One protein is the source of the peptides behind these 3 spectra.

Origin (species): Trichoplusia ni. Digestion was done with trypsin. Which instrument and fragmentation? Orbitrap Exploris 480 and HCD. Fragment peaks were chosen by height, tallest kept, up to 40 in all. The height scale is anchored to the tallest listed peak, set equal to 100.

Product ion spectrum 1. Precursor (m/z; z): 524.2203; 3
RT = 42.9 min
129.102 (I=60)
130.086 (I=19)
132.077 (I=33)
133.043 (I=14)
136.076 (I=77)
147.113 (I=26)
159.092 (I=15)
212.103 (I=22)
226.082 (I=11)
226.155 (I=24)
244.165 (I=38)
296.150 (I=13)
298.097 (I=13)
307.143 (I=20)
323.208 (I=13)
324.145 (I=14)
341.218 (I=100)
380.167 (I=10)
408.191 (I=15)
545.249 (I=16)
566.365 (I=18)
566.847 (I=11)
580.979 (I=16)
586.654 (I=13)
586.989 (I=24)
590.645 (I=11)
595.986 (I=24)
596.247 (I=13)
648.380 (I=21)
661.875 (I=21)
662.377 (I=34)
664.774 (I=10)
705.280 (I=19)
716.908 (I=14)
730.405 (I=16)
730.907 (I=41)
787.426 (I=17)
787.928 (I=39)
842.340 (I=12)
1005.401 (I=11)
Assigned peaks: y1 = 147.113 | y2 = 307.143 | y3 = 408.191 | y4 = 545.249 | y5 = 705.280 | y6 = 842.340 | y7 = 1005.401 | y8^2 = 596.247 | y9^2 = 664.774 | b3 = 380.167 | y1-H2O = 129.102 | y1-NH3 = 130.086 | b2-NH3 = 226.082 | C(cam) immonium = 133.043 | Y immonium = 136.076 | W immonium = 159.092
Possible sequences:
#1 NQHWYHC(cam)HTC(cam)K	99%

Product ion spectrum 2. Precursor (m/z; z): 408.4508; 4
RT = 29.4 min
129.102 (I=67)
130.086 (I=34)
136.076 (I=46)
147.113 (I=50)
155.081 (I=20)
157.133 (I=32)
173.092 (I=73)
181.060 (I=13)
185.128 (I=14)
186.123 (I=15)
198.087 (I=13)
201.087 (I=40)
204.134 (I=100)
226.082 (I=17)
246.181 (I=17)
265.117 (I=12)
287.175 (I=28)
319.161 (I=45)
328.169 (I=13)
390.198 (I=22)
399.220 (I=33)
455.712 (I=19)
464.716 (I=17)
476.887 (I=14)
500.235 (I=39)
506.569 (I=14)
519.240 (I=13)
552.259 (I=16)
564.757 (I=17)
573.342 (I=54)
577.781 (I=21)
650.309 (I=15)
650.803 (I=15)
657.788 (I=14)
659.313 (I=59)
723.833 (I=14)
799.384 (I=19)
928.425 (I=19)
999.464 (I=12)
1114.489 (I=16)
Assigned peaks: y1 = 147.113 | y2 = 204.134 | y3 = 319.161 | y4 = 390.198 | y5 = 519.240 | y10^2 = 577.781 | y11^2 = 659.313 | y12^2 = 723.833 | y13^3 = 506.569 | b2 = 185.128 | y1-H2O = 129.102 | y1-NH3 = 130.086 | y2-H2O = 186.123 | y11-H2O^2 = 650.309 | y11-NH3^2 = 650.803 | a2 = 157.133 | AE-CO internal = 173.092 | AE internal = 201.087 | Y immonium = 136.076
Possible sequences:
#1 LAEYIRHNDEAN(deam)GK	99%

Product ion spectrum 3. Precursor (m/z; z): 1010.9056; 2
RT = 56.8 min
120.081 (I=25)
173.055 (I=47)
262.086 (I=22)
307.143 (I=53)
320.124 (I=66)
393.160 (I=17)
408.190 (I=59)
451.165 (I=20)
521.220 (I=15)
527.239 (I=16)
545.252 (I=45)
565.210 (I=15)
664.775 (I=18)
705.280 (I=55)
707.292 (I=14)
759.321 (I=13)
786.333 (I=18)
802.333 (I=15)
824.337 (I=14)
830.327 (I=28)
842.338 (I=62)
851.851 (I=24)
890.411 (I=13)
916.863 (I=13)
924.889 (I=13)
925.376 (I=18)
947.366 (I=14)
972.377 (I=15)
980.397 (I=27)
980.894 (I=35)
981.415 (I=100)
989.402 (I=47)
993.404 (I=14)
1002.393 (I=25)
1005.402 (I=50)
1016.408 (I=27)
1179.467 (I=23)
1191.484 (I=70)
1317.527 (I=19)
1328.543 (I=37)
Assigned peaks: y2 = 307.143 | y3 = 408.190 | y4 = 545.252 | y5 = 705.280 | y6 = 842.338 | y7 = 1005.402 | y8 = 1191.484 | y9 = 1328.543 | y9^2 = 664.775 | y13^2 = 924.889 | b1 = 173.055 | b2 = 320.124 | b3 = 451.165 | b4 = 565.210 | b6 = 830.327 | b7 = 1016.408 | b8 = 1179.467 | y4-H2O = 527.239 | y6-H2O = 824.337 | a6 = 802.333 | prec-NH3^2 = 1002.393 | TC(cam) internal = 262.086 | FMN internal = 393.160 | FMNQ internal = 521.220 | F immonium = 120.081
Possible sequences:
#1 (carb)-EFMNQHWYHC(cam)HTC(cam)K	90%

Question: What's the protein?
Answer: Protein purity of essence (LOC113494523, A0A7E5VK81).